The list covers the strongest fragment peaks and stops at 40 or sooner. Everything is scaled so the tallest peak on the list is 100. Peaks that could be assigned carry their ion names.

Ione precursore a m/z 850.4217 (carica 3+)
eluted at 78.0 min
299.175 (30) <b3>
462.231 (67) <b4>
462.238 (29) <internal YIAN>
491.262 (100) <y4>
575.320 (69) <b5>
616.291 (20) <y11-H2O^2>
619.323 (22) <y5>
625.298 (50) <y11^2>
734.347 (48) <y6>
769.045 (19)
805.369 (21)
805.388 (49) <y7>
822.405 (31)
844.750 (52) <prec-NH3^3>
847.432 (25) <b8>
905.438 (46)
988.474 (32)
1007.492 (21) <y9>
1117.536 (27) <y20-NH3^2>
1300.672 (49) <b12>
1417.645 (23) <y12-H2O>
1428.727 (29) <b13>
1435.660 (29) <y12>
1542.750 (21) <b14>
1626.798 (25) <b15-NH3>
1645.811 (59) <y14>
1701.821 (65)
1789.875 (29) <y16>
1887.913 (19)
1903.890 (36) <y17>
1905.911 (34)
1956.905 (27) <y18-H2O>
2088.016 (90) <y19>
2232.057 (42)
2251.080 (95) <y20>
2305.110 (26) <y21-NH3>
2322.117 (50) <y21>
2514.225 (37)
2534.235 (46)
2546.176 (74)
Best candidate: NLAYIANSGPLWQNTTADQPGW[+3.9949]K, 0.85
Elemental formula: C114H169N31O36; Precursor error: +3.4 ppm

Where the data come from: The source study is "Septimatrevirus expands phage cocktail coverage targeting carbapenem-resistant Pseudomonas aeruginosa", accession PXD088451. For digestion, trypsin was used. Which instrument? timsTOF HT.